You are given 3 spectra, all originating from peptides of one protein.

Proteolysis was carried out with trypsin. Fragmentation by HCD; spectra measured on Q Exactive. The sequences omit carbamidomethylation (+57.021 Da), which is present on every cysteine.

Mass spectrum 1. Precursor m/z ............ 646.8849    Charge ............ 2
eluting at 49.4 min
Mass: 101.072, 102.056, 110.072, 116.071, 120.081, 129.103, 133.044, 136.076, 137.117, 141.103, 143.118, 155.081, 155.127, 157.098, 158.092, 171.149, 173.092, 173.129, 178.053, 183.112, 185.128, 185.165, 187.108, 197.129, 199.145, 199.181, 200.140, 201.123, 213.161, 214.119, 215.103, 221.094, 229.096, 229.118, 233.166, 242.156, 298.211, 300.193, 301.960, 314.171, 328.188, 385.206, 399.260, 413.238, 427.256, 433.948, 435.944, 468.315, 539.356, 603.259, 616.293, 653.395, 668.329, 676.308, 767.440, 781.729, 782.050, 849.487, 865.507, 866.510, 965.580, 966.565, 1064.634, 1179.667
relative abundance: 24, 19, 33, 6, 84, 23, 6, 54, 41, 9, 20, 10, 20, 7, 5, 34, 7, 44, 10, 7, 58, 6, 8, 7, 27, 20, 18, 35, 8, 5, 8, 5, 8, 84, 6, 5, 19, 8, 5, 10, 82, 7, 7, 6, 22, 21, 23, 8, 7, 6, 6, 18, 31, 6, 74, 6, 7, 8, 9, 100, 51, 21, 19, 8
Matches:
1) IDVVVNNAGILR[+10.0083] - firm, 99%
Peaks accounted for: 171.15 VV-CO internal | 185.13 y1 | 187.11 DV-CO internal | 199.15 VV internal | 201.12 a2 | 214.12 VN internal | 215.10 DV internal | 229.12 b2 | 298.21 y2 | 300.19 a3 | 314.17 DVV internal | 328.19 b3 | 399.26 a4 | 413.24 DVVV internal | 427.26 b4 | 468.32 y4 | 539.36 y5 | 653.40 y6 | 767.44 y7 | 849.49 y8-NH3 | 866.51 y8 | 965.58 y9 | 1064.63 y10 | 1179.67 y11

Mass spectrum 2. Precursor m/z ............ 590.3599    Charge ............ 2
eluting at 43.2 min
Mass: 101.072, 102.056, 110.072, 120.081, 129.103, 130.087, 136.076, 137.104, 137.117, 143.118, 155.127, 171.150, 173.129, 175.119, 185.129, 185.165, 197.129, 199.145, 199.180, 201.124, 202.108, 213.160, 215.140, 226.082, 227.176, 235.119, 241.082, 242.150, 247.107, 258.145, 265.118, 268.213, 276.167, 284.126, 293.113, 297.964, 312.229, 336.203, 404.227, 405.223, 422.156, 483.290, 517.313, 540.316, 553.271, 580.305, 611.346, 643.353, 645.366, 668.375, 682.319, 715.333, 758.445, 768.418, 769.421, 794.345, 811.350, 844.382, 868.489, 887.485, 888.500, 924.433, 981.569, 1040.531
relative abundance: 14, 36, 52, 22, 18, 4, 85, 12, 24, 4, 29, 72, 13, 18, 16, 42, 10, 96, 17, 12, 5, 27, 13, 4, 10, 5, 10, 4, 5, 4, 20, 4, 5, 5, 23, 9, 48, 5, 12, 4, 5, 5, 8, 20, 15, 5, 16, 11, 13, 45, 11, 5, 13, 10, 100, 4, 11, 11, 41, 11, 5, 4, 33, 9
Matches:
1) VVLVTGAGAGLGR[+10.0083] - firm, 99%
Peaks accounted for: 171.15 a2 | 173.13 VT-CO internal | 185.13 y1 | 185.17 VL-CO internal | 199.15 b2 | 201.12 VT internal | 213.16 VL internal | 242.15 y2 | 258.15 VTG internal | 312.23 b3 | 483.29 y5 | 540.32 y6 | 611.35 y7 | 668.38 y8 | 769.42 y9 | 868.49 y10 | 981.57 y11

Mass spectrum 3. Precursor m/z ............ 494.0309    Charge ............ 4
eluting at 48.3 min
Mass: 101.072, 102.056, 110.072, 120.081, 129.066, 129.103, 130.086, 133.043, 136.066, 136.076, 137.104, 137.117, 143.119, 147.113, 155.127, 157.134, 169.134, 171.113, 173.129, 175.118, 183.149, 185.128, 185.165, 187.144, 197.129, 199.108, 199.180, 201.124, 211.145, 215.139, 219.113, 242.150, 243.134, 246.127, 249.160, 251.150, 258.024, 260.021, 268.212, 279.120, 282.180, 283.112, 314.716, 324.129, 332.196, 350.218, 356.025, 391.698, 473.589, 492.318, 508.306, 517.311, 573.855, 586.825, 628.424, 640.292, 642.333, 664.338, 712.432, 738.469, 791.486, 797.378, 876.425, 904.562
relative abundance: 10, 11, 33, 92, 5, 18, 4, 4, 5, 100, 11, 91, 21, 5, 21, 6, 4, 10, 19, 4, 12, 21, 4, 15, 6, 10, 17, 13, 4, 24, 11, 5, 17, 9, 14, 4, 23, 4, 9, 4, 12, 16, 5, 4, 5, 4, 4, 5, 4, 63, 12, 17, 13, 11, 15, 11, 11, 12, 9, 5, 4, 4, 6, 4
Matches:
1) VLHGEQYLELYK[+8.0142]PLPR[+10.0083] - firm, 99%
Peaks accounted for: 101.07 imm Q | 102.06 imm E | 110.07 imm H | 136.08 imm Y | 185.13 y1 | 185.17 a2 | 282.18 y2 | 314.72 y5²⁺ | 324.13 HGE internal | 350.22 b3 | 492.32 y4 | 508.31 y8-H2O²⁺ | 517.31 y8²⁺ | 573.86 y9²⁺ | 628.42 y5 | 664.34 b6 | 791.49 y6 | 904.56 y7

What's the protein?
Peroxisomal multifunctional enzyme type 2 (HSD17B4, P51659, Homo sapiens).

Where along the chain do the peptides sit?
VVLVTGAGAGLGR (11-23), IDVVVNNAGILR (93-104), VLHGEQYLELYKPLPR (404-419).

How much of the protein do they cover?
41/736 residues (6%).